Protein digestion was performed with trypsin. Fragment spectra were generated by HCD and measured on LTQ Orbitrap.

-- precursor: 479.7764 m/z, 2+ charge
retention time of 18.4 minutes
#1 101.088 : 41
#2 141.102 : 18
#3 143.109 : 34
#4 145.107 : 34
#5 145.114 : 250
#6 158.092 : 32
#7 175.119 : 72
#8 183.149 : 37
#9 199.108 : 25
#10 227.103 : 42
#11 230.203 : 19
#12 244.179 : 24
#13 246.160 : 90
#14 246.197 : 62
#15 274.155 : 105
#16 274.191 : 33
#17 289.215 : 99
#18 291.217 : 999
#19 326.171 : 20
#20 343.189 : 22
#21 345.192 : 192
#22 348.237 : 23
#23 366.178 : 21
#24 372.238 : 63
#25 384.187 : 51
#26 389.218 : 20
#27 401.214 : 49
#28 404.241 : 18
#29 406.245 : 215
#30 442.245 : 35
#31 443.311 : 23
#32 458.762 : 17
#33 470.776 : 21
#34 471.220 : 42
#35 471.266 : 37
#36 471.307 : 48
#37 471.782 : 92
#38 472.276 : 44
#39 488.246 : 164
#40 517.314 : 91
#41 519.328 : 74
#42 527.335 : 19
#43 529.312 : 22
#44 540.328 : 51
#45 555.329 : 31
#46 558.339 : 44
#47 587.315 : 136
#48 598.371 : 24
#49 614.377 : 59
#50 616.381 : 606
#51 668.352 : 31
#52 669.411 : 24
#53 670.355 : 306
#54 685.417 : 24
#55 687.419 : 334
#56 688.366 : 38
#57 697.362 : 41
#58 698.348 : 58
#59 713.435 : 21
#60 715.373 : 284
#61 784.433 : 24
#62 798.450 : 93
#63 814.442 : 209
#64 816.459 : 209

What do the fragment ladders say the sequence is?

The precursor's neutral mass is 957.538 Da, given m/z 479.7764 and charge 2+.

The y-ion series, read from the C-terminus, with a start of 19.018 (water plus a proton):
y1 175.119: +156.101 = R
y3 401.214: +226.095 = tentatively E + P, order unknown
y4 488.246: +87.032 = S
y5 587.315: +99.069 = V
y6 715.373: +128.058 = Q
Gap from the last y ion to MH+: 243.17 = V with the terminal +144.10

b ions, from the N-terminus, starting at a proton (1.007):
b1 244.179: +243.172 = V with the terminal +144.10
b2 372.238: +128.059 = Q
b3 471.307: +99.069 = V
b4 558.339: +87.032 = S
b6 784.433: +226.094 = tentatively E + P, order unknown
End of the b ladder to MH+ - H2O: 156.10 = R

Combined: [+144.1021]-VQVS{226.094}R. These steps give only the mass of each gap.

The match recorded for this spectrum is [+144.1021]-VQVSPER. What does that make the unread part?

PE weighs 226.095, for the gap of 226.094.
Its calculated mass is 957.537 Da, and the precursor gives 957.538.

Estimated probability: 99%
Matched peaks: 175.119 y1+, 401.214 y3+, 488.246 y4+, 587.315 y5+, 715.373 y6+, 244.179 b1+, 372.238 b2+, 471.307 b3+, 558.339 b4+, 784.433 b6+, 158.092 y1-NH3+, 384.187 y3-NH3+, 471.220 y4-NH3+, 697.362 y6-H2O+, 698.348 y6-NH3+, 540.328 b4-H2O+, 443.311 a3+, 470.776 precursor-H2O++, 471.266 precursor-NH3++